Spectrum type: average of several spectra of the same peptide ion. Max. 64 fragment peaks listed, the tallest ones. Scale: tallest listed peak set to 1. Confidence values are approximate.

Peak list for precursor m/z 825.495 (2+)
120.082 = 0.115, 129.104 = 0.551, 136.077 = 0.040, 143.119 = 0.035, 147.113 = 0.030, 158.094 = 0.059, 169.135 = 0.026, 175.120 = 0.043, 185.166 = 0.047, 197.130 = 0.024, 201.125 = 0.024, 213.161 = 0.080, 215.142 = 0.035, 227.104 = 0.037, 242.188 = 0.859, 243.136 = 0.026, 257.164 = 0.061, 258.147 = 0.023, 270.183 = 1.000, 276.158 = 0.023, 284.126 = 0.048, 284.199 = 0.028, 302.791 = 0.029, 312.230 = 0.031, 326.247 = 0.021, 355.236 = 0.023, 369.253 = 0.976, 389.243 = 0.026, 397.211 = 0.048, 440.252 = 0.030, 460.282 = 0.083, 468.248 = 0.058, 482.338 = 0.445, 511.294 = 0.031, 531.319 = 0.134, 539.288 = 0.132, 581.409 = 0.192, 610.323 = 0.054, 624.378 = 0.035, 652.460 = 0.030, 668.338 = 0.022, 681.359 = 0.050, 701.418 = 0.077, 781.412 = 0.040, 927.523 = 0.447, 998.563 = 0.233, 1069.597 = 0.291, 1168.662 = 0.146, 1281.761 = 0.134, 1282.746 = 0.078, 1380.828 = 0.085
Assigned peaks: 147.11 y(1) | 276.16 y(2) | 389.24 y(3) | 460.28 y(4) | 531.32 y(5) | 701.42 y(7) | 927.52 y(9) | 998.56 y(10) | 1069.60 y(11) | 1168.66 y(12) | 1281.76 y(13) | 1380.83 y(14) | 270.18 b(2) | 369.25 b(3) | 482.34 b(4) | 581.41 b(5) | 258.15 y(2)-H2O | 129.10 a(1) | 242.19 a(2) | 185.17 internal-LV-CO | 213.16 internal-LV | 215.14 internal-LE-CO | 227.10 internal-PE | 243.14 internal-LE | 284.13 internal-PEG | 284.20 internal-LVA | 312.23 internal-VLV | 326.25 internal-LVL | 355.24 internal-LVAA | 397.21 internal-PEGI | 468.25 internal-PEGIA | 539.29 internal-PEGIAA | 1282.75 y(13) M+1
Top hit: [+57.0215]-VLVLVAAPEGIAALEK, 99%
Modifications: carbamidomethylation on the N-terminus; Formula: C76H132N18O22; Monoisotopic mass: 1648.9764 Da; Intensity explained: 90%; Bonds covered: 12 of 15; Species: Escherichia coli

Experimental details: Species of origin: Escherichia coli. For these spectra the fragmentation method was HCD.